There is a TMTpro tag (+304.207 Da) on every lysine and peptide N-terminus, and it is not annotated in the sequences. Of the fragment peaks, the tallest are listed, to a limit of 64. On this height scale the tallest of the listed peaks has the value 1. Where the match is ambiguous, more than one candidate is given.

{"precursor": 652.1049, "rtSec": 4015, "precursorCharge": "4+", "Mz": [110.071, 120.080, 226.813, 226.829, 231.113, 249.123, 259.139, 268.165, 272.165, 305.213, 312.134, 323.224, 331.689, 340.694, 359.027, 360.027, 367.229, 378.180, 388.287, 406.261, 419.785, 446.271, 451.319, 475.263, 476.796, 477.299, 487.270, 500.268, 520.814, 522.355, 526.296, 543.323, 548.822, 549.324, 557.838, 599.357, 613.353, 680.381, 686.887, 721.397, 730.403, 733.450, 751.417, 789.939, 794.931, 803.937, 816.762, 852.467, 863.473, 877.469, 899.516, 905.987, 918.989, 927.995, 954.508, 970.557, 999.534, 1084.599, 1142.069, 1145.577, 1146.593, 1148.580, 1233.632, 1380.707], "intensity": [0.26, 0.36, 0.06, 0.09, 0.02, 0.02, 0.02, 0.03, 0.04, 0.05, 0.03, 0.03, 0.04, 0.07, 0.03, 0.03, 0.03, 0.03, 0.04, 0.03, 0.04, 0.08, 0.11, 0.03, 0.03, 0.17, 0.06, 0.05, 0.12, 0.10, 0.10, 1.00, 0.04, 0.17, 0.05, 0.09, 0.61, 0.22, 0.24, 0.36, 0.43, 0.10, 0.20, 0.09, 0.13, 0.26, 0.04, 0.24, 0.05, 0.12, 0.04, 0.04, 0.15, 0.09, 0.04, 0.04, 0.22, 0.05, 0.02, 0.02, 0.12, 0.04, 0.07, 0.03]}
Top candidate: TKDSGQFSFFTAHPGITR, probability 0.99
Molecular formula: C106[13C]14H183N27[15N]4O33
Calculated monoisotopic mass: 2604.3946 Da
Error: -1.6 ppm
Explained intensity: 82%
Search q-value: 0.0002
Protein: Capsular polysaccharide synthesis enzyme Cap5F (capF, Q6MME1)
Taxon: Bdellovibrio bacteriovorus
Observed mass: 2604.390 Da
Residues the ladder does not order: G15-R18
Matched peaks: 110.071 H immonium, 120.080 F immonium, 231.113 FT-18 internal, 249.123 FT internal, 259.139 y(2)-17, 268.165 PGI internal, 272.165 y(5)^2+, 305.213 tag ion, 331.689 y(6)-18^2+, 340.694 y(6)^2+, 406.261 b(1), 419.785 b(2)^2+, 446.271 y(4), 477.299 b(3)^2+, 500.268 y(9)^2+, 520.814 b(4)^2+, 526.296 y(5)-17, 543.323 y(5), 549.324 b(5)^2+, 613.353 b(6)^2+, 680.381 y(6), 686.887 b(7)^2+, 721.397 b(8)-18^2+, 730.403 b(8)^2+, 751.417 y(7), 794.931 b(9)-18^2+, 803.937 b(9)^2+, 852.467 y(8), 877.469 b(10)^2+, 918.989 b(11)-18^2+, 927.995 b(11)^2+, 954.508 b(12)-18^2+, 999.534 y(9), 1146.593 y(10), 1233.632 y(11), 1380.707 y(12)

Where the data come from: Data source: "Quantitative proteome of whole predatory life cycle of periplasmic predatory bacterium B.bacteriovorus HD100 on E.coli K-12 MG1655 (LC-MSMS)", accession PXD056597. The origin of the sample is Bdellovibrio bacteriovorus HD100. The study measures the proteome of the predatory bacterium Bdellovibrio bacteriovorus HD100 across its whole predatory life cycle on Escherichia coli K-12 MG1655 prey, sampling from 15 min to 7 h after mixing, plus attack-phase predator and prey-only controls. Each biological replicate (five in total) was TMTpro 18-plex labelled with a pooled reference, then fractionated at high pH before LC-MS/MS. The peptides come from proteins digested with trypsin. Instrument of acquisition: Orbitrap Fusion Lumos.